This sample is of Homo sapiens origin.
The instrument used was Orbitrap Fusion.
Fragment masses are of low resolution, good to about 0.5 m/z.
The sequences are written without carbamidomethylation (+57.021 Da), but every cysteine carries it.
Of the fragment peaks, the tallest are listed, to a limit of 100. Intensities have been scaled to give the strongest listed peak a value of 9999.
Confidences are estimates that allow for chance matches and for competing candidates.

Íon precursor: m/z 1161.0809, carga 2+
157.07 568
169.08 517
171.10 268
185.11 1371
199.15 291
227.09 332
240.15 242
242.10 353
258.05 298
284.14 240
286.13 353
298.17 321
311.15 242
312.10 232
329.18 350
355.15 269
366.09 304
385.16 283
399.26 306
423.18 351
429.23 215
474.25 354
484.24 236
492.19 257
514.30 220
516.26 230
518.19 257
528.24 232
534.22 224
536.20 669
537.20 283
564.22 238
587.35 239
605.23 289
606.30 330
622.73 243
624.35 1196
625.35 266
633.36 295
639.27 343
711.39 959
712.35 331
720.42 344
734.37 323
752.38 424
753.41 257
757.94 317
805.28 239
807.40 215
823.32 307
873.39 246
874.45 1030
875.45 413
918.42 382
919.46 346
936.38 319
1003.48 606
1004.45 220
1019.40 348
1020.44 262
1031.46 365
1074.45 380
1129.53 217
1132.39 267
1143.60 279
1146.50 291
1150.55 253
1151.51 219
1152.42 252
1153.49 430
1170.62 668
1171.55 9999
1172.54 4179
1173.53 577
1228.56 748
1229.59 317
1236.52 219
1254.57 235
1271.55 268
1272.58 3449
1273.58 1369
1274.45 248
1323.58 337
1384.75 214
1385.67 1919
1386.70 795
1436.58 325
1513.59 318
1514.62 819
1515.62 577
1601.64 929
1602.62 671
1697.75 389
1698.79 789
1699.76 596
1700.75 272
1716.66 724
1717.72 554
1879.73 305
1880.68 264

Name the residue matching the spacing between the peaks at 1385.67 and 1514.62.
They sit 128.95 apart, and that matches glutamate (E) (residue mass 129.04).

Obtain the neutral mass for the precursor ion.
Subtract 1.00728 from the m/z and multiply the result by 2: 2320.147 Da.

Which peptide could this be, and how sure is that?
AILGSYDSELTPAEYSPQLTR[Label:13C(6)15N(4)] - 99%

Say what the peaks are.
y10+ (1171.55), y10+ 13C (1172.54), y11+ (1272.58), y12+ (1385.67), y1+ or b2+ (185.11), y11+ 13C (1273.58), y5+ (624.35), y7+ (874.45), y6+ (711.39), y14+ (1601.64), y13+ (1514.62), y12+ 13C (1386.70), y15-H2O+ (1698.79), y14+ 13C (1602.62), y8+ (1003.48), y13+ 13C (1515.62), a2+ (157.07), y10-H2O+ (1153.49), y7+ 13C (875.45), b16+ (1697.75), b9-H2O+ (918.42), y9+ (1074.45), b10-H2O+ (1031.46), y2+ (286.13), b7+ (720.42), y6+ 13C (712.35), y5-H2O+ (606.30), b3+ (298.17), b9+ (936.38), y13++ (757.94), y3+ (399.26), b6+ (605.23), b4+ (355.15), y5+ 13C (625.35), b11+ (1150.55), b6-H2O+ (587.35), y11-H2O+ (1254.57), y8+ 13C (1004.45), b11+ 13C (1151.51), b8+ (807.40)